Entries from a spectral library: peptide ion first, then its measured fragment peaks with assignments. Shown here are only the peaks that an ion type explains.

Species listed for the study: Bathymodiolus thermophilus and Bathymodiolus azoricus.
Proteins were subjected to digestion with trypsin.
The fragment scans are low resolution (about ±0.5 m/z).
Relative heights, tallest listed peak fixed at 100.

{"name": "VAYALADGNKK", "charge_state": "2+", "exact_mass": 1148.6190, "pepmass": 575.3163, "mz": [306.26, 334.29, 377.29, 405.35, 406.39, 429.33, 446.36, 447.37, 490.45, 518.31, 525.97, 543.38, 561.34, 562.39, 589.48, 614.34, 632.41, 633.39, 704.43, 705.48, 727.52, 745.45, 746.56, 798.54, 816.52, 817.50, 979.54, 980.66], "intensity": [6, 14, 9, 10, 3, 3, 29, 7, 100, 9, 35, 5, 20, 5, 4, 6, 51, 14, 10, 4, 4, 37, 13, 2, 24, 10, 20, 9], "ann": ["a(3)", "b(3)", "a(4)", "b(4)", "b(4) M+1", "y(4)-NH3", "y(4)", "y(4) M+1", "y(9)²⁺", "b(5)", "y(10)²⁺", "y(5)-H2O", "y(5)", "y(5) M+1", "b(6)", "y(6)-H2O", "y(6)", "y(6) M+1", "b(7)", "b(7) M+1", "y(7)-H2O", "y(7)", "y(7) M+1", "y(8)-H2O", "y(8)", "y(8) M+1", "y(9)", "y(9) M+1"]}
Conf.: 99%

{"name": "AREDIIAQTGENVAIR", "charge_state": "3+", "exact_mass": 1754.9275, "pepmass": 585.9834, "mz": [175.13, 288.28, 359.35, 430.37, 449.35, 458.47, 485.60, 490.84, 494.32, 499.92, 568.26, 572.33, 698.46, 699.56, 701.56, 735.22, 758.46, 759.56, 769.51, 770.50, 791.67, 859.58, 860.66], "intensity": [12, 34, 39, 38, 38, 12, 52, 74, 17, 99, 70, 26, 59, 86, 26, 93, 93, 25, 35, 13, 100, 41, 21], "ann": ["y(1)", "y(2)", "y(3)", "y(8)²⁺", "b(8)²⁺", "y(4)", "y(9)-H2O²⁺", "b(9)-H2O²⁺", "y(9)²⁺", "b(9)²⁺", "b(5)-NH3", "y(5)", "b(6)", "b(13)²⁺", "y(6)", "b(14)²⁺", "y(7)", "y(7) M+1", "b(7)", "b(7) M+1", "b(15)²⁺", "y(8)", "y(8) M+1"]}
Conf.: 99%

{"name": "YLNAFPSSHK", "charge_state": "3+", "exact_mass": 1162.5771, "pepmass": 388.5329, "mz": [120.08, 147.10, 249.22, 277.22, 278.33, 284.17, 351.65, 444.43, 458.28, 462.27, 463.29, 537.34, 555.29, 556.24, 609.35], "intensity": [10, 14, 34, 18, 25, 10, 4, 100, 6, 27, 4, 6, 40, 8, 7], "ann": ["immonium F", "y(1)", "a(2)", "b(2)", "y(5)²⁺", "y(2)", "y(6)²⁺", "y(8)²⁺", "y(4)", "b(4)", "b(4) M+1", "y(5)-H2O", "y(5)", "y(5) M+1", "b(5)"]}
Conf.: 99%

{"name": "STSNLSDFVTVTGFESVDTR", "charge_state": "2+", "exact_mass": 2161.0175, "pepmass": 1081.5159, "mz": [391.29, 834.33, 836.45, 853.42, 910.47, 911.42, 951.64, 1011.42, 1012.47, 1034.60, 1052.55, 1110.62, 1111.52, 1133.71, 1151.70, 1211.61, 1212.76, 1234.68, 1310.69, 1311.78, 1456.78, 1572.65], "intensity": [5, 11, 6, 6, 32, 22, 11, 100, 48, 8, 11, 28, 7, 12, 7, 60, 20, 15, 26, 9, 7, 12], "ann": ["y(3)", "b(8)-H2O", "y(7)-NH3", "y(7)", "y(8)", "y(8) M+1", "b(9)", "y(9)", "y(9) M+1", "b(10)-H2O", "b(10)", "y(10)", "y(10) M+1", "b(11)-H2O", "b(11)", "y(11)", "y(11) M+1", "b(12)-H2O", "y(12)", "y(12) M+1", "b(14)", "y(14)"]}
Conf.: 99%